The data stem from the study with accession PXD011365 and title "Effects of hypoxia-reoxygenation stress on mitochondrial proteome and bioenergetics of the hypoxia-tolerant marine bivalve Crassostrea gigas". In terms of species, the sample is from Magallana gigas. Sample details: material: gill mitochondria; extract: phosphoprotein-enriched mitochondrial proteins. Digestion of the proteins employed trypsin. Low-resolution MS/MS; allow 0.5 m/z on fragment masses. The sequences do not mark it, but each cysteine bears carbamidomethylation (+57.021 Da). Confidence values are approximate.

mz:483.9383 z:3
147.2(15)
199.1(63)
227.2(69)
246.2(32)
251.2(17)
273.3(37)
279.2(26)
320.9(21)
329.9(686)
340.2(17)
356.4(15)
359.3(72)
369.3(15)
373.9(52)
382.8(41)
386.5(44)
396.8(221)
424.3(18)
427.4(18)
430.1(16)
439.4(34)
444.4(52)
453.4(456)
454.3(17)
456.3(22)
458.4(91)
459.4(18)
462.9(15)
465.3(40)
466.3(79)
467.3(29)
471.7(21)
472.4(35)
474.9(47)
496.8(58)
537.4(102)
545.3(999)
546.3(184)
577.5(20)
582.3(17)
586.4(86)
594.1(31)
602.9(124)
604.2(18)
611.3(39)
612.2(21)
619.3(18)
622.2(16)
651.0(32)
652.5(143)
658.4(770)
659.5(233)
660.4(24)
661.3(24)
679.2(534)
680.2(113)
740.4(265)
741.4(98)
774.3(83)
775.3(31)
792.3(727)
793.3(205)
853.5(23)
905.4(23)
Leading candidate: MFIDDGLISVIVK
Posterior probability: 99%
Lower-ranked matches: none
Monoisotopic mass: 1448.7949 Da
Precursor error: -1.3 ppm
Bond coverage: 10 of 12
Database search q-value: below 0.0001
Neutral mass: 1448.793 Da
Order taken from the database: M1-F2, I3-D4
Fragment matches:
- y2+ +VK, 246.2
- y3+ +I, 359.3
- y4+ +V, 458.4
- y5+ +S, 545.3
- y5++, 273.3
- y6+ +I, 658.4
- y6++, 329.9
- y7++ +L, 386.5
- y9++ +DG, 472.4
- y11++ +ID, 586.4
- b2+ +MF, 279.2
- b5+ +IDD, 622.2
- b6+ +G, 679.2
- b7+ +L, 792.3
- b7++, 396.8
- b8+ +I, 905.4
- b8++, 453.4
- b9++ +S, 496.8
- b11++ +VI, 602.9
- b12++ +V, 652.5
- b6-H2O+, 661.3
- b7-H2O+, 774.3
- b10-H2O++, 537.4
- y4+ 13C, 459.4
- y6+ 13C, 659.5
- b6+ 13C, 680.2
- b7-H2O+ 13C, 775.3
- b7+ 13C, 793.3